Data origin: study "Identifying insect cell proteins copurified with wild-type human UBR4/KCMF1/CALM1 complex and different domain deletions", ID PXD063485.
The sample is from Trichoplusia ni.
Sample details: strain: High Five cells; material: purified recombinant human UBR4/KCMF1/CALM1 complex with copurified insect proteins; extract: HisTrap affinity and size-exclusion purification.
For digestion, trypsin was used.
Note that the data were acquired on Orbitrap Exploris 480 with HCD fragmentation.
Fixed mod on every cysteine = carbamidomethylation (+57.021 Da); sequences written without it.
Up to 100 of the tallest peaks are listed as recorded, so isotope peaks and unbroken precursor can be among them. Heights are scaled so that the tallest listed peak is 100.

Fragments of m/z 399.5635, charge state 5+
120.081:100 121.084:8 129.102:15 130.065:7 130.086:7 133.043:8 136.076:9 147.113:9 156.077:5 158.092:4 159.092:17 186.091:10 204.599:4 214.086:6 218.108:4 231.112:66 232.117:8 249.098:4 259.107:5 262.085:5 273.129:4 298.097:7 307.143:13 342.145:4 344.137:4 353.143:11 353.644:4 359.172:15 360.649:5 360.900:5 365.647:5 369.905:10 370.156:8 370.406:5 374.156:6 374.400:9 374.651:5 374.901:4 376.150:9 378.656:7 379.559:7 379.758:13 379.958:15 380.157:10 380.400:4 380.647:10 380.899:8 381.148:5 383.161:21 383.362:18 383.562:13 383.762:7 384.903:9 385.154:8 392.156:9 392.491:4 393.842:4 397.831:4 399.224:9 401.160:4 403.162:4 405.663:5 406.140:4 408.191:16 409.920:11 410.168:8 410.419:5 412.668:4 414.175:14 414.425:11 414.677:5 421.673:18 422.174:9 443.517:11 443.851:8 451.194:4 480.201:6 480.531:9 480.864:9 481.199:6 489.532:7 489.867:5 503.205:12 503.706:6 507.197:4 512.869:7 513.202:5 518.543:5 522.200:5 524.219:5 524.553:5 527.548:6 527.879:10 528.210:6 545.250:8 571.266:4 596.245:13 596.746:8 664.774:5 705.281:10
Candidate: EFM(+15.99)NQHWYHCHTCK (prob. 99%)
Theoretical neutral mass: 1992.7818 Da
Intensity explained: 40%
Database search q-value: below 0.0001
Taxon: Trichoplusia ni
Neutral mass: 1992.781 Da
Residues whose order the peaks leave open: E1-M3, N4-Q5
Fragment assignments: 120.081 is immonium F | 121.084 is immonium F iso1 | 129.102 is y1-H2O | 130.086 is y1-NH3 | 133.043 is immonium C(cam) | 136.076 is immonium Y | 147.113 is y1 | 159.092 is immonium W | 204.599 is y3²⁺ | 259.107 is b2-H2O | 273.129 is y4²⁺ | 307.143 is y2 | 344.137 is y5-H2O²⁺ | 353.143 is y5²⁺ | 353.644 is y5²⁺ iso1 | 397.831 is y8³⁺ | 406.140 is b3-H2O | 408.191 is y3 | 412.668 is y6-H2O²⁺ | 421.673 is y6²⁺ | 422.174 is y6²⁺ iso1 | 443.517 is y9³⁺ | 443.851 is y9³⁺ iso1 | 503.205 is y7²⁺ | 503.706 is y7²⁺ iso1 | 524.219 is y11³⁺ | 524.553 is y11³⁺ iso1 | 545.250 is y4 | 596.245 is y8²⁺ | 596.746 is y8²⁺ iso1 | 664.774 is y9²⁺ | 705.281 is y5